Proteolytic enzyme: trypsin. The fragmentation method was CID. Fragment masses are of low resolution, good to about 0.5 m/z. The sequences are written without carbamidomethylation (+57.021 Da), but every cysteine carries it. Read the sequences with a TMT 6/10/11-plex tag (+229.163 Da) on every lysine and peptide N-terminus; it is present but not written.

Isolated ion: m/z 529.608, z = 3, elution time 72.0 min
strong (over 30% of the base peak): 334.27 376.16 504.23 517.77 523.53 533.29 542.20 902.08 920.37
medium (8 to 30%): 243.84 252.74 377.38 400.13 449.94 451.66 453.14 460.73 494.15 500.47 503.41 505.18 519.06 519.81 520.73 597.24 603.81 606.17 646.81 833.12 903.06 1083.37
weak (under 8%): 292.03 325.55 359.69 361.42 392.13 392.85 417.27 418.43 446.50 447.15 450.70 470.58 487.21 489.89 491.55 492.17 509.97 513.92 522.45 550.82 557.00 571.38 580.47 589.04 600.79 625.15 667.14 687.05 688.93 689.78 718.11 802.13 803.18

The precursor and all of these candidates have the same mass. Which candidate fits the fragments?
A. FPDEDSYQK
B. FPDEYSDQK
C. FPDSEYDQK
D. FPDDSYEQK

Option: A; peptide: FPDEDSYQK.

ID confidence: 0.99
Peak annotations: 252.74 y2++, 334.27 y3++, 359.69 b4++, 376.16 y1, 417.27 b5++, 451.66 b6-H2O++, 460.73 b6++, 487.21 y2-NH3, 504.23 y2, 505.18 y2 iso1, 523.53 precursor-H2O+++, 533.29 b7-H2O++, 542.20 b7++, 606.17 b8++ or y8++, 920.37 b6, 1083.37 b7